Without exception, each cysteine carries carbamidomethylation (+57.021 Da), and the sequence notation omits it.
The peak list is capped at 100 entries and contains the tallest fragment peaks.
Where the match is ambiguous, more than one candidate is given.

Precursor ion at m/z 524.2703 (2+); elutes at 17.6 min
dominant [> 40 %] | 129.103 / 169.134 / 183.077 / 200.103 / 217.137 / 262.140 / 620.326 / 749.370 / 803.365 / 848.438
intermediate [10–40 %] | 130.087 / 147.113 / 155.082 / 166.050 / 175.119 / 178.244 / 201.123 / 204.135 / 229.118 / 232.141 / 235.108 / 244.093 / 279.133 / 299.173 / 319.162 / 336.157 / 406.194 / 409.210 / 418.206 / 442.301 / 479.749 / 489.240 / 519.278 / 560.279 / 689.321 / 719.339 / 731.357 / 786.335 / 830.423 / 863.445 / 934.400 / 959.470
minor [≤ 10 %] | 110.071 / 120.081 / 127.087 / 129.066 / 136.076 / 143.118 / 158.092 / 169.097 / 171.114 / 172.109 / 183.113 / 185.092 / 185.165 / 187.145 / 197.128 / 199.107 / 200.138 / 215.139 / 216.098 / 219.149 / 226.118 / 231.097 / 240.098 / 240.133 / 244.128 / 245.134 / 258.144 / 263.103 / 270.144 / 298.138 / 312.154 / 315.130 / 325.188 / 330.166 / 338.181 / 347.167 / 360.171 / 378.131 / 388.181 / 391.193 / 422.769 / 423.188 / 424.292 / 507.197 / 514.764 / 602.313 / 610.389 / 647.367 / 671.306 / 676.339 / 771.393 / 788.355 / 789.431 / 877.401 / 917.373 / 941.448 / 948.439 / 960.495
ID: AQVETLSN[Deamidated]GK
Confidence in the match: almost certain
PTMs: deamidation on N8
Monoisotopic mass: 1046.5244 Da
Share of listed intensity explained: 41%
Bond coverage: 8 of 9
Neutral mass: 1046.526 Da
Order taken from the database: A1-Q2
Peak labels:
129.10 y1-H2O
130.09 y1-NH3
147.11 y1
172.11 a2
183.08 b2-NH3
200.10 b2
204.14 y2
299.17 b3
312.15 internal VET-H2O
319.16 y3
330.17 internal VET
388.18 y4-H2O
406.19 y4
479.75 y9-H2O^2+
519.28 y5
602.31 y6-H2O
620.33 y6
731.36 y7-H2O
749.37 y7
830.42 y8-H2O
848.44 y8
959.47 y9-NH3

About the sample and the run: In terms of species, the sample is from Moorella thermoacetica ATCC 39073. The sample: strain: ATCC 39073. Enzymatic digestion was performed using trypsin. Setup: Orbitrap Fusion Lumos, HCD.